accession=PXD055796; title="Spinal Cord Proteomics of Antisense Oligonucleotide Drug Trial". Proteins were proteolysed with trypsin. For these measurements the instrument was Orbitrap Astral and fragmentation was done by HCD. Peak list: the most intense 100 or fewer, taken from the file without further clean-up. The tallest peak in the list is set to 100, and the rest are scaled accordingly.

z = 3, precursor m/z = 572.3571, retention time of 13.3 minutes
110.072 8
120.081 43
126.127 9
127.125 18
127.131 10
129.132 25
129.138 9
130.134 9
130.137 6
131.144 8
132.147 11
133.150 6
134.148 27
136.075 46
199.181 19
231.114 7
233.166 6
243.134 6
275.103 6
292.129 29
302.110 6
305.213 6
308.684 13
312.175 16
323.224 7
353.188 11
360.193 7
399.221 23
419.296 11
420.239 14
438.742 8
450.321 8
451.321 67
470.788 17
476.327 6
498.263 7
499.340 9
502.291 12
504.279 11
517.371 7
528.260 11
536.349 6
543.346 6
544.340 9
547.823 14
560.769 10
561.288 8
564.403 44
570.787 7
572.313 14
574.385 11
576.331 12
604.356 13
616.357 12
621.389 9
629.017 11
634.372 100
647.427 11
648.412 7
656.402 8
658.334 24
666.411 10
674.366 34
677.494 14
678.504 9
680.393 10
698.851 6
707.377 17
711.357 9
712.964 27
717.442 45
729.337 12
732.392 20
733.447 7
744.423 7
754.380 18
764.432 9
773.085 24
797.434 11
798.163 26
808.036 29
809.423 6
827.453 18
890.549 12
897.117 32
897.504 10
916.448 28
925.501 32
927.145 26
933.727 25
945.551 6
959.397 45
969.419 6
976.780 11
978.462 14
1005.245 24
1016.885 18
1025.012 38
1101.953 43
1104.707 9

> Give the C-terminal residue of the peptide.
Lysine, K.

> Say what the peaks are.
reporter ion = 126.127, reporter ion = 127.125, reporter ion = 127.131, reporter ion = 129.132, reporter ion = 129.138, reporter ion = 130.134, reporter ion = 130.137, reporter ion = 131.144, reporter ion = 132.147, reporter ion = 133.150, reporter ion = 134.148, immonium Y = 136.075, intact tag = 305.213, b1 = 420.239, y1 = 451.321, y2 = 564.403, b3-H2O = 616.357, b3 = 634.372, y8^2 = 648.412, y3 = 677.494, b4 = 797.434, a5 = 897.504, b5 = 925.501

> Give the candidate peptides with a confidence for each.
1. (tmtpro)-DTIYQILLK(tmtpro), probability 99%